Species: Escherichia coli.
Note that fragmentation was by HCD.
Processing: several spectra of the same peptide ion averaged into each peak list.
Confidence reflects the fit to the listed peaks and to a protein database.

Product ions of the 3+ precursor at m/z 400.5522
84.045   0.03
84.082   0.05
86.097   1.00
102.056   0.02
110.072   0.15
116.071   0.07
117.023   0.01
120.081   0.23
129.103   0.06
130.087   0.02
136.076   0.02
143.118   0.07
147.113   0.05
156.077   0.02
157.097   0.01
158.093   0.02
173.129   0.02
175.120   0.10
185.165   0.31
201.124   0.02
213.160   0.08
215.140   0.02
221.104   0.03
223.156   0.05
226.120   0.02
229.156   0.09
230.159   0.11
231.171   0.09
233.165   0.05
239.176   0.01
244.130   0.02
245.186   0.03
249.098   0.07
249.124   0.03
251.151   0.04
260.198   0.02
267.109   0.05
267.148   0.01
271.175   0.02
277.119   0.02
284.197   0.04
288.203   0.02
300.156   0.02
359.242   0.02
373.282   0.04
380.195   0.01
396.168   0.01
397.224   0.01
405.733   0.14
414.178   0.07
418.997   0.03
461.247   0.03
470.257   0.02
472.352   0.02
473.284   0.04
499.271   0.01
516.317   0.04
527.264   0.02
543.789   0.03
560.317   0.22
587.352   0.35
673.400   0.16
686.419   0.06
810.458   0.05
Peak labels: 147.11 y1 +K, 527.26 y4 +HEN, 543.79 y9²⁺, 560.32 b5, 673.40 b6 +L, 810.46 b7 +H, 405.73 b7²⁺, 470.26 b8²⁺ +E, 129.10 y1-H2O, 130.09 y1-NH3, 244.13 y2-NH3, 397.22 y7-NH3²⁺, 461.25 b8-H2O²⁺, 233.17 a2, 223.16 internal-LH-CO, 249.10 internal-HE-H2O, 249.12 internal-FE-CO, 251.15 internal-LH, 267.11 internal-HE, 277.12 internal-FE, 284.20 internal-LGL, 300.16 internal-ELG, 380.20 internal-LHE, 84.05 E-H2O immonium, 84.08 K-NH3 immonium, 86.10 L/I immonium, 102.06 E immonium, 110.07 H immonium, 120.08 F immonium
Interpretation: LFELGLHENK
How sure: 0.99
Other possibilities: none in contention
Chemical formula: C55H86N14O16 | Share of listed intensity explained: 58%